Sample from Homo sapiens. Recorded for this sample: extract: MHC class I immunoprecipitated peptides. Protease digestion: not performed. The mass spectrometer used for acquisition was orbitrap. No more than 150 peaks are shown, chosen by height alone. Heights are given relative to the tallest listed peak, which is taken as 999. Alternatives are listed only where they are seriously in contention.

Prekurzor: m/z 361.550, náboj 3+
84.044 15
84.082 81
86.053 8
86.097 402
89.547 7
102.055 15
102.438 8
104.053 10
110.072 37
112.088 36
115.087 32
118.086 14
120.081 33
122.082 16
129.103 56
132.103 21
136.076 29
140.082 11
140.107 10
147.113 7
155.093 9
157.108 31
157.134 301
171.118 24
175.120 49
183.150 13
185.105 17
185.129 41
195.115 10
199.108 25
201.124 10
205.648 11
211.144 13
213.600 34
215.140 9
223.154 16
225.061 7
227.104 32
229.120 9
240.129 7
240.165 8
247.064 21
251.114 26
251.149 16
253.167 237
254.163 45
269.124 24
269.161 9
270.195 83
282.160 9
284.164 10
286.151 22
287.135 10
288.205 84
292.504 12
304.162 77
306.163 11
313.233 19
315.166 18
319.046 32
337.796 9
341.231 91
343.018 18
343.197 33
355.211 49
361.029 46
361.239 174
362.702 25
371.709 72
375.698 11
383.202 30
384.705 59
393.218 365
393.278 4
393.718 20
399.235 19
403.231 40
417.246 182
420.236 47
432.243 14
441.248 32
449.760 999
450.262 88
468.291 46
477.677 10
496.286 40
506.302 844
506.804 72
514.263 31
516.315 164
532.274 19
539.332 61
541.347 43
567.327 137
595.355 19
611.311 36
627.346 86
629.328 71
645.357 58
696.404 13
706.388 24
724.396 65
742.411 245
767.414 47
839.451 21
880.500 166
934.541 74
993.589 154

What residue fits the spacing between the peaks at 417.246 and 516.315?
For a gap of 99.069, the match is valine (V), with residue mass 99.068.

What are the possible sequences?
ALRPEVERL [near certain]

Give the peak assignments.
m/z 449.760: y(7)^2+
m/z 506.302: y(8)^2+
m/z 86.097: immonium L/I
m/z 157.134: a(2)
m/z 742.411: y(6)
m/z 417.246: y(3)
m/z 880.500: y(7)-H2O
m/z 516.315: y(4)
m/z 993.589: y(8)-H2O
m/z 567.327: b(5)
m/z 341.231: b(3)
m/z 450.262: y(7)^2+ 13C
m/z 627.346: y(5)-H2O
m/z 288.205: y(2)
m/z 270.195: y(2)-H2O
m/z 506.804: y(8)^2+ 13C
m/z 371.709: y(6)^2+
m/z 724.396: y(6)-H2O
m/z 539.332: a(5)
m/z 645.357: y(5)
m/z 254.163: int RP
m/z 185.129: b(2)
m/z 496.286: int LRPE
m/z 112.088: immonium R-NH3
m/z 441.248: y(7)-NH3^2+
m/z 227.104: int PE
m/z 514.263: int EVER
m/z 383.202: int RPE
m/z 199.108: int PE-CO
m/z 171.118: b(3)^2+
m/z 286.151: int ER
m/z 132.103: y(1)
m/z 399.235: y(3)-H2O
m/z 313.233: a(3)
m/z 84.044: immonium E-H2O
m/z 102.055: immonium E
m/z 284.164: b(5)^2+
m/z 201.124: int EV-CO
m/z 229.120: int EV

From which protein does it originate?
Dystonin (DST, Q03001), residues 375 to 383.